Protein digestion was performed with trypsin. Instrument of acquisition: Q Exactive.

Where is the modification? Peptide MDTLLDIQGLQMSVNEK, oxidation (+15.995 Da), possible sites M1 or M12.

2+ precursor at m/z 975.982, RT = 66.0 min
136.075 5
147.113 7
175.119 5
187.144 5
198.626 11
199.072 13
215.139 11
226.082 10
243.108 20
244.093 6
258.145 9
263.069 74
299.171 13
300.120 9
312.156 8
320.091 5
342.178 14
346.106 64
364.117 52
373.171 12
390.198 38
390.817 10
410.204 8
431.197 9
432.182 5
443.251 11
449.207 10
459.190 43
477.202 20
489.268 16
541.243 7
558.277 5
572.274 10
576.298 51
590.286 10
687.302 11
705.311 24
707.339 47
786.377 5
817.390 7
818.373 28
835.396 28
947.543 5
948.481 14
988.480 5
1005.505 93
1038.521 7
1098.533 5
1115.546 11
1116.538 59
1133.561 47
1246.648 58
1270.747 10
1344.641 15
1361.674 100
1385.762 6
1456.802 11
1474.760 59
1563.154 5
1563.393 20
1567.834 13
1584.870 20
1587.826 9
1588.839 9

Putting the modification on M1 matches b2 at 263.069, y9 at 1005.505 and y12 at 1361.674; putting it on M12 does not. The modification is located at M1, i.e. M(+15.99)DTLLDIQGLQMSVNEK.

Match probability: 99%
Fragment matches: 147.113 -> y1, 187.144 -> int. TL-CO, 199.072 -> b2-CH4SO, 215.139 -> int. TL, 226.082 -> int. NE-H2O, 244.093 -> int. NE, 258.145 -> y2-H2O, 263.069 -> b2, 299.171 -> int. IQG, 300.120 -> b3-CH4SO, 346.106 -> b3-H2O, 364.117 -> b3, 373.171 -> y3-NH3, 390.198 -> y3, 443.251 -> int. DTLL, 449.207 -> a4, 459.190 -> b4-H2O, 477.202 -> b4, 489.268 -> y4, 572.274 -> b5-H2O, 576.298 -> y5, 590.286 -> b5, 687.302 -> b6-H2O, 705.311 -> b6, 707.339 -> y6, 817.390 -> y7-H2O, 818.373 -> y7-NH3, 835.396 -> y7, 948.481 -> y8, 988.480 -> y9-NH3, 1005.505 -> y9, 1115.546 -> y10-H2O, 1133.561 -> y10, 1246.648 -> y11, 1344.641 -> y12-NH3, 1361.674 -> y12, 1474.760 -> y13